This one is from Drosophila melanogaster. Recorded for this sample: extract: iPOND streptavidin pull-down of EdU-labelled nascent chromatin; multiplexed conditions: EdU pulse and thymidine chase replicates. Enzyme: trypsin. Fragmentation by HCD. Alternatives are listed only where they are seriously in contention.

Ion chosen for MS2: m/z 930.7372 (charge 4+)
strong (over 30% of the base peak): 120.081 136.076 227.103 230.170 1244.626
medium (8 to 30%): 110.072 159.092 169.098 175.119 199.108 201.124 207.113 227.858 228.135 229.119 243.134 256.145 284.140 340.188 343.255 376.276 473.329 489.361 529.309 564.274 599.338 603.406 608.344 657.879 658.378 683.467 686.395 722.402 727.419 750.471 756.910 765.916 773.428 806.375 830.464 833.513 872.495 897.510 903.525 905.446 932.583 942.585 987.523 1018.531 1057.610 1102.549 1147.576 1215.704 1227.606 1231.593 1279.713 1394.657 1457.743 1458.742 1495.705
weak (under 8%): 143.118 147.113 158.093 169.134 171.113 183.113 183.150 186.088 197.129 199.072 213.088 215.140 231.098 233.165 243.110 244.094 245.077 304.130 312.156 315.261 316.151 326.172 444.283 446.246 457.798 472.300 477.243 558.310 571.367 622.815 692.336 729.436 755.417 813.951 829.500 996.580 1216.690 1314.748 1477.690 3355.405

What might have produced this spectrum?
- LK(tmt)QTEIDSAVESLANSSFINVPEIVNQSGTSGR, secure

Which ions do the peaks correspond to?
ion	m/z
y12	1244.626
imm. F	120.081
tag ion	230.170
y1	175.119
b12-18^2	756.910
y9	905.446
y8	806.375
b9^2	608.344
y10	1018.531
b10^2 13C	658.378
b12^2	765.916
b10^2	657.879
b11^2	722.402
y12-17	1227.606
internal-PEI	340.188
b7	1057.610
y6	564.274
y14 13C	1458.742
y14	1457.743
b7^2	529.309
y11	1147.576
b6	942.585
b9-18^2	599.338
internal-VPE	326.172
y7	692.336
b10	1314.748
y1-17	158.093
b5	829.500
y5	477.243
y12^2	622.815
b13-17^2	813.951
internal-IDS	316.151

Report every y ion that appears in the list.
y1, y5, y6, y7, y8, y9, y10, y11, y12 and y14.